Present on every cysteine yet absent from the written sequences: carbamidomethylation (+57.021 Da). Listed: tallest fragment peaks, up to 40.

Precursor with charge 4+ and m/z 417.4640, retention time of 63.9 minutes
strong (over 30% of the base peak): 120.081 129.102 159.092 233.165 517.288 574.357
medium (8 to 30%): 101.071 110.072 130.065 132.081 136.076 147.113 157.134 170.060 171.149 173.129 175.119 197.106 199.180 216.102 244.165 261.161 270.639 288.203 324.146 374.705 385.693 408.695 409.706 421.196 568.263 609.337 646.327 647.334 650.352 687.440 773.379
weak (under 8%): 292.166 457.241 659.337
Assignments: 101.07: Q immonium; 110.07: H immonium; 120.08: F immonium; 129.10: y1-H2O+; 147.11: y1+; 159.09: W immonium; 244.17: y2+; 324.15: b2+; 421.20: b3+; 568.26: b4+; 659.34: y6+; 773.38: y7+
Likeliest peptide: HWPFQVVNDGDKPK
Reliability: 99%
Not ruled out: none
Mods: none | Molecular formula: C77H111N21O21 | Intensity explained: 37% | Bonds covered: 7 of 13 | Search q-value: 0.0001 | Observed mass: 1665.827 Da

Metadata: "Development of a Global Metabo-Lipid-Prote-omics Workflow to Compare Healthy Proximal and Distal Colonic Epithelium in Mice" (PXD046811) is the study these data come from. In terms of species, the sample is from Mus musculus. Protein digestion was performed with trypsin. Instrument: Q Exactive HF-X, HCD.